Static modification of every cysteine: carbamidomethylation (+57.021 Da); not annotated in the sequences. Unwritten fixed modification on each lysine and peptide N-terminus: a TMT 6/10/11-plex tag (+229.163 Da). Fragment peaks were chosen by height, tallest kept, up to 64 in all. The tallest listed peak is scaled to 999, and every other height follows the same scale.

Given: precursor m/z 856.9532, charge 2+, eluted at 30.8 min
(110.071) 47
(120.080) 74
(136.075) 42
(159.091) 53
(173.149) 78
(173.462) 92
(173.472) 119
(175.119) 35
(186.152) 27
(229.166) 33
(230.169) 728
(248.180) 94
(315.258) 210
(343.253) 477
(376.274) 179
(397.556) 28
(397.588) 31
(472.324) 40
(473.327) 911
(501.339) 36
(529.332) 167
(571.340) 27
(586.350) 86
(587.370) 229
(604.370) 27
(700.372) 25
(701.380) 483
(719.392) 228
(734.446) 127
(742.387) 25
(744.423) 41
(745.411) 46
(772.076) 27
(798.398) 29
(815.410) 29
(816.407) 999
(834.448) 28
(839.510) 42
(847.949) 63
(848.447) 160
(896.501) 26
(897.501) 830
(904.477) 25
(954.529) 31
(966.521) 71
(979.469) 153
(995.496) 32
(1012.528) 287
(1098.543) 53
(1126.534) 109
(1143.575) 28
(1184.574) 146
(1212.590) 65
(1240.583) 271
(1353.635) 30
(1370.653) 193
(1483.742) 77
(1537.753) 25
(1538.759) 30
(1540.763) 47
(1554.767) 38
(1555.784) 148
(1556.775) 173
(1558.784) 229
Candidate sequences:
* LWGDN[Deamidated]YFNPK: very strong, 99%
Molecular formula: C76[13C]8H119N15[15N]2O21
Intensity explained: 76%
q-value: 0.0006
Source protein: Elongation factor 2 (CTHT_0033570, G0S5T7)
Taxon: Chaetomium thermophilum
Annotated peaks: 376.27 [y1] | 473.33 [y2] | 587.37 [y3] | 897.50 [y5] | 1012.53 [y6] | 1184.57 [y8] | 1370.65 [y9] | 343.25 [b1] | 529.33 [b2] | 586.35 [b3] | 701.38 [b4] | 816.41 [b5] | 979.47 [b6] | 1126.53 [b7] | 1240.58 [b8] | 995.50 [y6-NH3] | 1353.64 [y9-NH3] | 798.40 [b5-H2O] | 315.26 [a1] | 501.34 [a2] | 1098.54 [a7] | 1212.59 [a8] | 847.95 [prec-H2O^2] | 848.45 [prec-NH3^2] | 120.08 [immonium F] | 136.08 [immonium Y] | 159.09 [immonium W] | 230.17 [cleaved tag]

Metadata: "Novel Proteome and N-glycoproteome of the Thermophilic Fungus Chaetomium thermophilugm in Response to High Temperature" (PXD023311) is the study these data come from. Sampled organism(s): Thermochaetoides thermophila. The sample: strain: CGMCC 3.17990; material: mycelium; medium: CCM medium; time: 3 days growth; temperature: 30, 50 and 55 °C mixed in one TMT set; fraction: 7. Proteins were proteolysed with trypsin. MS instrument: Q Exactive Plus | fragmentation: HCD.